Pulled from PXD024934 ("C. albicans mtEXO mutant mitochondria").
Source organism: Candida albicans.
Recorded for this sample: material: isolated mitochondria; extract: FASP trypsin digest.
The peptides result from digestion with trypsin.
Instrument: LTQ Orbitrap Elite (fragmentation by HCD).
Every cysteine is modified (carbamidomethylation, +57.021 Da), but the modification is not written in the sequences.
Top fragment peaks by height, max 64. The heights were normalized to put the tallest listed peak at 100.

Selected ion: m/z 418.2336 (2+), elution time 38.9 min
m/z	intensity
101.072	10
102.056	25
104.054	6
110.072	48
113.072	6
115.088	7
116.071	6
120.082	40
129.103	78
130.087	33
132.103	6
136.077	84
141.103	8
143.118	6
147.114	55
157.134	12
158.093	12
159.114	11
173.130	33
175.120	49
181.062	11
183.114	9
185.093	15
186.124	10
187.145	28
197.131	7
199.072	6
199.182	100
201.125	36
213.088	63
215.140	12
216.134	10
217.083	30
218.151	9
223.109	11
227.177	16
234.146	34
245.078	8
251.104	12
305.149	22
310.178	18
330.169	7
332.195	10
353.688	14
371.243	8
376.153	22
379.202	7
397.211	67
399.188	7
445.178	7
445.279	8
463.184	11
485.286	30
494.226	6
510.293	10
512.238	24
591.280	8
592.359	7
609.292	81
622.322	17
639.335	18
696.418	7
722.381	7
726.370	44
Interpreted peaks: 129.103 y1-H2O+; 130.087 y1-NH3+; 136.077 imm. Y; 147.114 y1+; 199.182 a2+; 216.134 y2-H2O+; 227.177 b2+; 234.146 y2+; 305.149 y5++; 376.153 PDY internal; 379.202 y3-H2O+; 397.211 y3+; 463.184 PDYS internal; 494.226 y4-H2O+; 512.238 y4+; 591.280 y5-H2O+; 609.292 y5+; 722.381 y6+
Putative peptide: ILPDYSK [99%]
Mods: none | Chemical formula: C39H62N8O12 | Theoretical neutral mass: 834.4487 Da | Error: +4.7 ppm | Matched intensity: 46% | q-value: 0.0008 | From protein: Eukaryotic translation initiation factor 3 subunit A (RPG1A, Q59PL9) | Organism: Candida albicans | Precursor neutral mass: 834.453 Da